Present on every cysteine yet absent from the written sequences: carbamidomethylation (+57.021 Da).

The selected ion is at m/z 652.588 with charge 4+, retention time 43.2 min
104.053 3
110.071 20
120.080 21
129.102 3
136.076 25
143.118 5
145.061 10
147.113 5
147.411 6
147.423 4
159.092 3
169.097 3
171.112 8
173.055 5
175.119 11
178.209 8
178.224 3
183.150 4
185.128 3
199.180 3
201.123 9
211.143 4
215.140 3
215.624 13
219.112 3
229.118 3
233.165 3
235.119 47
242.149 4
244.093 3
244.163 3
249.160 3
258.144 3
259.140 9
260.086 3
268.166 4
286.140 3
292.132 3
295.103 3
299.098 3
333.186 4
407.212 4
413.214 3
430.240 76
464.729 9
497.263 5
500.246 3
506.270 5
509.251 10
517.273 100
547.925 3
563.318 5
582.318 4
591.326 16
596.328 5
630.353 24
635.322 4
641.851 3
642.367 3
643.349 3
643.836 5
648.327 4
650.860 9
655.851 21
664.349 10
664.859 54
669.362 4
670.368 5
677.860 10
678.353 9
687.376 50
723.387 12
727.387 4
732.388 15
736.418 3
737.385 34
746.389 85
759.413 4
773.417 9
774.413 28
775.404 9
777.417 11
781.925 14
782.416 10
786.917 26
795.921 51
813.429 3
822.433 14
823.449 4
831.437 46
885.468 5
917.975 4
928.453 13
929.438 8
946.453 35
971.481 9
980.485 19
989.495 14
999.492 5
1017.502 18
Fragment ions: 175.119 = y1 +R, 333.186 = y3 +SA, 430.240 = y4 +P, 215.624 = y4++, 517.273 = y5 +S, 259.140 = y5++, 630.353 = y6 +L, 687.376 = y7 +G, 774.413 = y8 +S, 831.437 = y9 +G, 946.453 = y10 +N(+0.98), 1017.502 = y11 +A, 509.251 = y11++, 235.119 = b2 +HP, 664.349 = b6, 777.417 = b7 +L, 506.270 = b9++ +PH, 591.326 = b11++ +LG, 664.859 = b12++ +F, 746.389 = b13++ +Y, 795.921 = b14++ +V, 989.495 = b19++, 413.214 = y4-NH3, 500.246 = y5-NH3, 669.362 = y7-H2O, 813.429 = y9-H2O, 407.212 = y9-H2O++, 928.453 = y10-H2O, 929.438 = y10-NH3, 464.729 = y10-H2O++, 999.492 = y11-H2O, 759.413 = b7-H2O, 497.263 = b9-H2O++, 582.318 = b11-H2O++, 655.851 = b12-H2O++, 737.385 = b13-H2O++, 786.917 = b14-H2O++, 822.433 = b15-H2O++, 980.485 = b19-H2O++, 648.327 = precursor-NH3++++, 143.118 = internal LG-CO, 145.061 = internal GS, 171.112 = internal LG, 173.055 = internal N(+0.98)G, 183.150 = internal LP-CO, 201.123 = internal LS, 211.143 = internal LP, 215.140 = internal TL, 242.149 = internal LQ, 244.093 = internal AN(+0.98)G, 258.144 = internal SGL, 260.086 = internal N(+0.98)GS, 286.140 = internal PST, 110.071 = imm H, 120.080 = imm F, 136.076 = imm Y, 775.404 = y8 isotope
First choice: HPSTLQLPHLGFYVAN(+0.98)GSGLSPSAR
Confidence: 99%
PTMs: deamidation on N16 | Formula: C117H179N33O35 | Theoretical neutral mass: 2606.3241 Da | Matched intensity: 82% | Residues whose order the peaks leave open: H1-P2, S3-Q6, P8-H9, L10-G11, S23-A24

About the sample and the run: Experimental condition: run type: standard; material: synthetic tryptic peptide pool. Instrument: Orbitrap Fusion ETD, HCD. These are synthetic peptides, not a digest.